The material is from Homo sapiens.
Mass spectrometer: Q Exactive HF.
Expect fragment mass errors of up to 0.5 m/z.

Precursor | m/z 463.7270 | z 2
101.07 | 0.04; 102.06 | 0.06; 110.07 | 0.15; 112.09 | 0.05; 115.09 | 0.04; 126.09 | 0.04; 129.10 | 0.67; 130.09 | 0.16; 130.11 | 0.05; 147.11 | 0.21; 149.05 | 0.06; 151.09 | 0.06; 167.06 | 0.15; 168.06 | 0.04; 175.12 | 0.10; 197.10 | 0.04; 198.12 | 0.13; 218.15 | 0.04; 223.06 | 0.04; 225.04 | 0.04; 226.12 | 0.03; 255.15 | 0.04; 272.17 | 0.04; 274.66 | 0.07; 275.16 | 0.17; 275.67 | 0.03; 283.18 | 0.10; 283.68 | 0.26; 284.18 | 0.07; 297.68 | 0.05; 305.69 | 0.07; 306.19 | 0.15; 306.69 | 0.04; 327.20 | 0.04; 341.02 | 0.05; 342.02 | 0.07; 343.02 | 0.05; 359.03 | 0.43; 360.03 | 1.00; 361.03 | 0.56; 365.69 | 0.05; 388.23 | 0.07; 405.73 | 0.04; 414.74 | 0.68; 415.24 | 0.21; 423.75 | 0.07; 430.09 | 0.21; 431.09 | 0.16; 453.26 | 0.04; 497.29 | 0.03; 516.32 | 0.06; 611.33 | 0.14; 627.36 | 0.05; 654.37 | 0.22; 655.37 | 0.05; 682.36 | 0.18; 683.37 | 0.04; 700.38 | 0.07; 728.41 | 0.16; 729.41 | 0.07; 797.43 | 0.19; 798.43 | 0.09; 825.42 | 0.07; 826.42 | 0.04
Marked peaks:
147.11	y1
218.15	y2
516.32	y5
129.10	y1-H2O
700.38	y7-H3PO4
611.33	b6-H3PO4
306.19	b6-H3PO4++
682.36	b7-H3PO4
101.07	a1
414.74	parent-H3PO4++
Peptide candidates: {"KDS(+79.97)AARAK": 0.99}
Modified residues: phosphorylation on S3; Theoretical neutral mass: 925.4382 Da; Error: +1.3 ppm; Cleavages seen: 3 of 7; Source protein: Ribonucleoprotein PTB-binding 1 (RAVER1, Q8IY67); Position in protein: 183-190; Observed mass: 925.439 Da